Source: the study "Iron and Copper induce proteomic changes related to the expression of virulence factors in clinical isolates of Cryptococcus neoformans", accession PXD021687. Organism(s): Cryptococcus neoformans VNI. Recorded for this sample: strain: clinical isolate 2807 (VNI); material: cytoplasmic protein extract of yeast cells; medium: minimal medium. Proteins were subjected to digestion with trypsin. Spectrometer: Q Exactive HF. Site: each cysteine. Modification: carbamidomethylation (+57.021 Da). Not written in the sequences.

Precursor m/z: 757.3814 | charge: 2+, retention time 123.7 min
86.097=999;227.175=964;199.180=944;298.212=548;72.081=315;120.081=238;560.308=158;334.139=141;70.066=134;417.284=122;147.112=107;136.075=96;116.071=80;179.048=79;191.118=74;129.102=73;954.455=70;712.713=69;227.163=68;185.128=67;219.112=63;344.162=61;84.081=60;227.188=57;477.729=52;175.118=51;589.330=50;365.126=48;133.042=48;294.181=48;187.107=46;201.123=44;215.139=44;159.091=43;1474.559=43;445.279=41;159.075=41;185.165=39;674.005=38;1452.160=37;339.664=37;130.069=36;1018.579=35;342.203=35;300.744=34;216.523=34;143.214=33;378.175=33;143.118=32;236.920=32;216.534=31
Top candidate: LLAFDPFGTEEFK (99%)
PTMs: none; Molecular formula: C73H104N14O21; Theoretical neutral mass: 1512.7500 Da; Error: -1.2 ppm; Share of listed intensity explained: 74%; Backbone bonds with an ion: 6 of 12; Protein: D-lactate dehydrogenase (CNAG_00832, J9VFV7); Residues: 173-185; Organism: Cryptococcus neoformans; Measured neutral mass: 1512.748 Da; Order not fixed by the main ion series: P6-E11
Peak annotations: y1 at 147.112 | y2 at 294.181 | y8 at 954.455 | y8^2 at 477.729 | b2 at 227.175 | b3 at 298.212 | b4 at 445.279 | b5 at 560.308 | y1-H2O at 129.102 | a2 at 199.180 | a4 at 417.284 | int GT at 159.075 | int LA at 185.128 | int AF-CO at 191.118 | int AF at 219.112 | int AFD at 334.139 | imm. P at 70.066 | imm. K-NH3 at 84.081 | imm. L/I at 86.097 | imm. F at 120.081